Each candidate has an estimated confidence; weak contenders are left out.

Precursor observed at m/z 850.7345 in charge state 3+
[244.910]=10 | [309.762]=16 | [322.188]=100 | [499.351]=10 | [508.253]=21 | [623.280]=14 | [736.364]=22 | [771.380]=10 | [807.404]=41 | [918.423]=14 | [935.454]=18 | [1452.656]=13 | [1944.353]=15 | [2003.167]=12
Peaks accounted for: 322.188 [y_2] | 807.404 [y_7] | 736.364 [y_6] | 508.253 [y_4] | 935.454 [y_8] | 623.280 [y_5] | 1452.656 [b_13]
Potential peptides: {"KPALGFYDTSEENYQALDADFR": "90%"}
PTMs: none; Precursor mass error: +4.2 ppm; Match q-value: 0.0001; Organism: Homo sapiens

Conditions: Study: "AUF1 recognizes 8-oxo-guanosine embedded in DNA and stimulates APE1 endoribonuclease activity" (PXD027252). Sample origin: Homo sapiens. The peptides come from proteins digested with trypsin. The measurements used Q Exactive as the mass spectrometer and HCD for fragmentation.